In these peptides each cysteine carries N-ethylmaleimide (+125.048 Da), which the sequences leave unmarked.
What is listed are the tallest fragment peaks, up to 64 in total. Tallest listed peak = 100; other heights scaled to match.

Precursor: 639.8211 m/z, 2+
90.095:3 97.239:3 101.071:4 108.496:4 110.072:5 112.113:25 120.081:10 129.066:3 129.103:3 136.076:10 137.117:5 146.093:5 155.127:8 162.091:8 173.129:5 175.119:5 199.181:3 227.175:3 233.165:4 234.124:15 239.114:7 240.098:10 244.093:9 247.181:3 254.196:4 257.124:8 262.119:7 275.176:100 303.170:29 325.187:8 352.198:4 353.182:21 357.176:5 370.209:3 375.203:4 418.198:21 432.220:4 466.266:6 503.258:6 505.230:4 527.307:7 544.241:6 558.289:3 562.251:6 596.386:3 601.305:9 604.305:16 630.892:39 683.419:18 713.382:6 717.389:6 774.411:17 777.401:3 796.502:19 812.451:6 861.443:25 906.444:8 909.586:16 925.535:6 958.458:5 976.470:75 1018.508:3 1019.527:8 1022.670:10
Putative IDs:
* [Delta:H(2)C(2)]-YLDSGLTAEQR, 0.80
Measured neutral mass: 1277.628 Da
Identified fragments:
Q immonium: 101.07
Y immonium: 136.08
a1: 162.09
y1: 175.12
a2: 275.18
b2: 303.17
b3: 418.20
y3: 432.22
y4: 503.26
b4: 505.23
b5-H2O: 544.24
b5: 562.25
y5: 604.31
y6: 717.39
y7: 774.41
y8: 861.44
b9-H2O: 958.46
b9: 976.47

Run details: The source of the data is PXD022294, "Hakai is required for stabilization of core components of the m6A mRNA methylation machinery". Organism(s): Drosophila melanogaster. Sample conditions: strain: S2R+; material: cells; silac mix: Hakai knockdown (heavy) vs lacZ control knockdown (light), forward. Digestion of the proteins employed trypsin. Run on Q Exactive Plus, fragmented with HCD.